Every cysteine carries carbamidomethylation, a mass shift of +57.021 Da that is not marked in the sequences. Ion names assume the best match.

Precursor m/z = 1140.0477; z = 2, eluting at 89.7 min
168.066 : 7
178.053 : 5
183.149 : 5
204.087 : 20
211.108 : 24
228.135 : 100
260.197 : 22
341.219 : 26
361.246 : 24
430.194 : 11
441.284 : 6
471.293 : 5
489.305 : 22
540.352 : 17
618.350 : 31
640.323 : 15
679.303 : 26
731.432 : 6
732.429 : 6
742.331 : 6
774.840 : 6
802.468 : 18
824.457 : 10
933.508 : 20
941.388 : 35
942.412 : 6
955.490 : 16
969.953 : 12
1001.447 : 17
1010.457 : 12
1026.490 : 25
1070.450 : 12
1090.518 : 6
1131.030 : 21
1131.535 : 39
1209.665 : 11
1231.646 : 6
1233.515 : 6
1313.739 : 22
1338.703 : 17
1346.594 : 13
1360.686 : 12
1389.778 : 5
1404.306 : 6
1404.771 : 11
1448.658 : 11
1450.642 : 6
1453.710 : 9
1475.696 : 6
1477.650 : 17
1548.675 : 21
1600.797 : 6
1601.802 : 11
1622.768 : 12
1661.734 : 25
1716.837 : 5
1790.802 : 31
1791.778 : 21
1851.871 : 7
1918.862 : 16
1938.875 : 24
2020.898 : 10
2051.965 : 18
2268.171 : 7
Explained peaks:
- y2, 260.197
- y3, 361.246
- y4, 489.305
- y5, 618.350
- y6, 731.432
- y7, 802.468
- y8, 933.508
- y10, 1209.665
- y11, 1338.703
- y12, 1453.710
- y13, 1600.797
- y15, 1851.871
- y16, 1938.875
- y16^2, 969.953
- y17, 2051.965
- y17^2, 1026.490
- y18^2, 1090.518
- b2, 228.135
- b3, 341.219
- b6, 679.303
- b8, 941.388
- b9, 1070.450
- b10, 1233.515
- b11, 1346.594
- b12, 1477.650
- b13, 1548.675
- b14, 1661.734
- b15, 1790.802
- b16, 1918.862
- y4-H2O, 471.293
- b2-NH3, 211.108
- precursor-H2O^2, 1131.030
- precursor-NH3^2, 1131.535
- y13 isotope, 1601.802
Assignment: VQLSNDFDEYIMAIEQTIK + a sodium ion in place of a proton (+21.982 Da) (site open) (confidence 90%)
Source protein: Complement C3 (C3, P01024) | Protein positions: 1552-1570

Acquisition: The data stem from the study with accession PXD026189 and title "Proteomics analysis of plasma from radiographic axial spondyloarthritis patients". Source organism: Homo sapiens. Plasma depleted of six abundant proteins (Hu6 affinity cartridge), short SDS-PAGE migration, single band excised, trypsin digestion, label-free LC-MS/MS on Q Exactive HF. Sample conditions: material: depleted plasma; treatment: adalimumab; clinical group: axial spondyloarthritis, responder. Protease: trypsin. These spectra were measured on Q Exactive HF.